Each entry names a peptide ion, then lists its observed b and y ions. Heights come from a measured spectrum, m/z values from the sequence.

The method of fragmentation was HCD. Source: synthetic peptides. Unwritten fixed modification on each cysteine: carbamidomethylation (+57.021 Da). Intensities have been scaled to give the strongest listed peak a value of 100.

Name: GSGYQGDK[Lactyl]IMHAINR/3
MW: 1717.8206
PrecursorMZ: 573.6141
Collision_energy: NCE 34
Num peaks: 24
145.0608 11 b(2)
175.1190 26 y(1)
202.0822 3 b(3)
289.1619 19 y(2)
305.6746 19 y(5)++
365.1456 5 b(4)
371.1949 14 y(6)++
402.2459 23 y(3)
427.7369 10 y(7)++
473.2831 58 y(4)
493.2041 2 b(5)
527.7949 31 y(8)++
585.3084 14 y(9)++
610.3420 77 y(5)
613.8192 97 y(10)++
677.8484 14 y(11)++
741.3824 100 y(6)
759.3801 6 y(12)++
787.8908 7 y(13)++
854.4665 39 y(7)
865.3687 5 b(8)
1054.5826 9 y(8)
1169.6095 5 y(9)
1226.6310 16 y(10)

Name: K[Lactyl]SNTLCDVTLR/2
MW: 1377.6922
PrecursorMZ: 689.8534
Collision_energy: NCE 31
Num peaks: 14
175.1190 100 y(1)
288.1554 30 b(2)
288.2030 12 y(2)
302.1767 6 y(5)++
388.6840 30 b(6)++
389.2507 17 y(3)
402.1983 26 b(3)
488.3191 22 y(4)
503.2460 21 b(4)
589.7953 3 y(10)++
603.3461 8 y(5)
616.3301 8 b(5)
776.3607 12 b(6)
1178.5834 1 y(10)

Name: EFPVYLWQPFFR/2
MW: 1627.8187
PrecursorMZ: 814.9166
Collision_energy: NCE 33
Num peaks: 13
175.1190 12 y(1)
277.1183 17 b(2)
322.1874 3 y(2)
374.1711 5 b(3)
469.2558 3 y(3)
473.2395 3 b(4)
566.3085 49 y(4)
694.3671 31 y(5)
880.4464 91 y(6)
993.5305 62 y(7)
1156.5939 100 y(8)
1255.6622 23 y(9)
1352.7150 35 y(10)

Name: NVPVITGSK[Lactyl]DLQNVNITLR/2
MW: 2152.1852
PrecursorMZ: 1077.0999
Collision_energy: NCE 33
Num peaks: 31
175.1190 39 y(1)
214.1186 37 b(2)
288.2030 12 y(2)
311.1714 29 b(3)
389.2507 46 y(3)
410.2398 10 b(4)
502.3347 17 y(4)
523.3239 4 b(5)
542.2877 2 b(10)++
616.3777 47 y(5)
624.3715 2 b(6)
715.4461 20 y(6)
765.4177 1 y(13)++
768.4250 2 b(8)
769.4147 2 b(14)++
829.4890 45 y(7)
872.4836 1 y(15)++
957.5476 45 y(8)
968.5411 3 b(9)
1070.6317 77 y(9)
1185.6586 64 y(10)
1196.6521 2 b(11)
1324.7107 3 b(12)
1385.7747 28 y(11)
1438.7537 1 b(13)
1472.8068 29 y(12)
1529.8282 88 y(13)
1630.8759 100 y(14)
1743.9600 32 y(15)
1843.0283 6 y(16)
1940.0812 14 y(17)

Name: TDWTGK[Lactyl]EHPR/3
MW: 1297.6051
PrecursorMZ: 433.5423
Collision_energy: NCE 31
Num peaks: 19
136.5895 1 y(2)++
175.1190 58 y(1)
205.1190 18 y(3)++
217.0819 62 b(2)
269.6403 1 y(4)++
272.1717 100 y(2)
369.6983 18 y(5)++
398.2090 54 y(6)++
403.1612 7 b(3)
409.2306 25 y(3)
448.7329 79 y(7)++
538.2732 38 y(4)
541.7725 39 y(8)++
562.7540 1 b(9)++
599.2860 17 y(9)++
738.3893 30 y(5)
761.3464 2 b(6)
795.4108 42 y(6)
896.4584 33 y(7)

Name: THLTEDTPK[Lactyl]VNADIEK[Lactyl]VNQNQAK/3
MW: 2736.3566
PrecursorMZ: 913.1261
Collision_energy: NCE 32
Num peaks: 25
147.1128 19 y(1)
218.1499 20 y(2)
239.1139 9 b(2)
346.2085 1 y(3)
352.1979 9 b(3)
453.2456 2 b(4)
460.2514 9 y(4)
582.2882 15 b(5)
588.3100 2 y(5)
597.8037 1 b(10)++
690.3437 7 b(12)++
702.3529 32 y(6)
715.3677 100 y(12)++
798.3629 18 b(7)
801.4213 12 y(7)
804.3992 1 b(14)++
895.4156 1 b(8)
1001.5374 22 y(8)
1018.5128 3 b(17)++
1095.5317 4 b(9)
1194.6001 5 b(10)
1308.6431 2 b(11)
1358.6910 6 y(11)
1543.7711 7 y(13)
1736.8337 1 b(15)

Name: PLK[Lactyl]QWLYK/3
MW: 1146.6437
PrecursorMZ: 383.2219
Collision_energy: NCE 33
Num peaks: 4
147.1128 47 y(1)
211.1441 100 b(2)
310.1761 57 y(2)
423.2602 18 y(3)

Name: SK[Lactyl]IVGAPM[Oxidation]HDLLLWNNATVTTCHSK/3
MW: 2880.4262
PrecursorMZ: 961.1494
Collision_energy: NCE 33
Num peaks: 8
147.1128 9 y(1)
201.1234 8 b(3)++
288.1554 100 b(2)
316.6447 8 y(5)++
371.2037 17 y(3)
401.2395 39 b(3)
500.3079 7 b(4)
1463.7926 9 b(13)

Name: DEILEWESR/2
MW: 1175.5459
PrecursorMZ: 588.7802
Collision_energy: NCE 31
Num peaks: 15
175.1190 13 y(1)
245.0768 100 b(2)
262.1510 21 y(2)
289.1401 1 y(4)++
353.6614 1 y(5)++
358.1609 28 b(3)
391.1936 9 y(3)
466.7455 1 y(7)++
471.2449 4 b(4)
577.2729 40 y(4)
600.2875 1 b(5)
706.3155 63 y(5)
786.3668 1 b(6)
819.3995 76 y(6)
932.4836 21 y(7)